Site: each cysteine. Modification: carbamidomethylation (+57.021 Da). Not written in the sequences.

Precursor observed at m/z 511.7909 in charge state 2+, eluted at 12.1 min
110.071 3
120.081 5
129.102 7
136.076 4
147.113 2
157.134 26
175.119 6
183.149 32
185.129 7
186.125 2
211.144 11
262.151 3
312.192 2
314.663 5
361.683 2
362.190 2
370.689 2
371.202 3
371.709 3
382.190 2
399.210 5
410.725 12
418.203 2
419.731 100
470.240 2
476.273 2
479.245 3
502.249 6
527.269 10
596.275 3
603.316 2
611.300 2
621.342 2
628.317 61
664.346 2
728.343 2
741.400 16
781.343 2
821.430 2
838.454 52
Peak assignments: 175.119: y1 +R, 262.151: y2 +S, 399.210: y3 +H, 527.269: y4 +Q, 628.317: y5 +T, 314.663: y5²⁺, 741.400: y6 +I, 371.202: y6²⁺, 838.454: y7 +P, 419.731: y7²⁺, 476.273: y8²⁺ +L, 185.129: b2 +AL, 821.430: y7-NH3, 410.725: y7-H2O²⁺, 157.134: a2, 183.149: internal LP-CO, 211.144: internal LP, 312.192: internal PIT, 664.346: internal PITQHS, 110.071: H immonium
Proposed sequence: ALPITQHSR
Reliability: 99%
Competing matches: none
Mods: none
Elemental formula: C44H75N15O13
Monoisotopic mass: 1021.5669 Da
Precursor error: +0.4 ppm
Intensity explained: 87%
Bond coverage: 8 of 8
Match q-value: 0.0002
Taxon: Homo sapiens

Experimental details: Organism(s): Homo sapiens. Conditions of this sample: strain: RPMI8226; material: myeloma cell line immunoprecipitate; genotype: transfected with HA-EZH2 plasmid; treatment: anti-HA immunoprecipitation (bait HA-EZH2); extract: anti-HA immunoprecipitate, SDS-PAGE gel band, trypsin digest. The digesting enzyme was trypsin. Which instrument and fragmentation? LTQ Orbitrap and HCD.